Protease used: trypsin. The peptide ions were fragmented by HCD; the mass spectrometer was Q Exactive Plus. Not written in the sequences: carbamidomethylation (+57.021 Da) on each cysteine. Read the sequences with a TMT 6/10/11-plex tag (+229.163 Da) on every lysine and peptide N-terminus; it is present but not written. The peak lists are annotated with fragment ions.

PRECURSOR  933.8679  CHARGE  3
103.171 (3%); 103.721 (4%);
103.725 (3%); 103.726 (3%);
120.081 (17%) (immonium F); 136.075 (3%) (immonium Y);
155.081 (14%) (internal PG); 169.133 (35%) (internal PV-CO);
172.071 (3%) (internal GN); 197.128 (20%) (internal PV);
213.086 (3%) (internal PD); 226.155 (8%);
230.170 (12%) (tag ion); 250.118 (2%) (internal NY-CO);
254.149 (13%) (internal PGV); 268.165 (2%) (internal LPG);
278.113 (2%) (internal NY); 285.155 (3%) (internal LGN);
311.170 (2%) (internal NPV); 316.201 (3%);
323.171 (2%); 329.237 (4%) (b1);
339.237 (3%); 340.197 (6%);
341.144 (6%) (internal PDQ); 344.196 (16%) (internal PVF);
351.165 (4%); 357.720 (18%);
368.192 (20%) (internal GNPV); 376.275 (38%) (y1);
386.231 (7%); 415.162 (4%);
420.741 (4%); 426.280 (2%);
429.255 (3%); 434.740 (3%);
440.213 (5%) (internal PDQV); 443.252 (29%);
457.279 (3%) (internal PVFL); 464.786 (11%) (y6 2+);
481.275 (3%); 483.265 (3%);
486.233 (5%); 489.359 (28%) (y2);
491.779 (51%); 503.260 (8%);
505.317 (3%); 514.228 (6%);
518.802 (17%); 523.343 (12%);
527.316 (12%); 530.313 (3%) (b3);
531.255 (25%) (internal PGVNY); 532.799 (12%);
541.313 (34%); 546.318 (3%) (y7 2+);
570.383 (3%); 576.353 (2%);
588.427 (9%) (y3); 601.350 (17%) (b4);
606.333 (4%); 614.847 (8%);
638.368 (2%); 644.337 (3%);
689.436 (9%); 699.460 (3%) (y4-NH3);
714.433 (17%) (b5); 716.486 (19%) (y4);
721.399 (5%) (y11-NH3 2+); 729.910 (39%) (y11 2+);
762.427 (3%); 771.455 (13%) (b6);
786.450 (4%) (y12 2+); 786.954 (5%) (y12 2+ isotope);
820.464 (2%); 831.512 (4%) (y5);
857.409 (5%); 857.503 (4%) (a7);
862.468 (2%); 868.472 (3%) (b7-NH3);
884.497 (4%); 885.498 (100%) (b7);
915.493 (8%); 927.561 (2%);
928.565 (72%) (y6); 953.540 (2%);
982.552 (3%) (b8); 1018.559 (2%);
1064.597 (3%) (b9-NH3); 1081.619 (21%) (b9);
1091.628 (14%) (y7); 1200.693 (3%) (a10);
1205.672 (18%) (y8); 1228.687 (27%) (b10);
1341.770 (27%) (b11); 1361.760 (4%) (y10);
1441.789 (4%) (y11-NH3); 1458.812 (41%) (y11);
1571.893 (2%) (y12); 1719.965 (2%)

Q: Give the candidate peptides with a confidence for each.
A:
  VSNALGNPVFLPGVNYPDQVLK, probability 99%

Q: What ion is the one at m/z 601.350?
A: The ion b4 accounts for m/z 601.350: the first 4 residues (VSNA), charge 1+.

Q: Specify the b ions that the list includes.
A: b1, b3, b4, b5, b6, b7, b8, b9, b10 and b11.

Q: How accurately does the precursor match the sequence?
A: The error is +2.9 ppm relative to the theoretical m/z of 933.8652.

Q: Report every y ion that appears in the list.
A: y1, y2, y3, y4, y5, y6, y7, y8, y10, y11 and y12.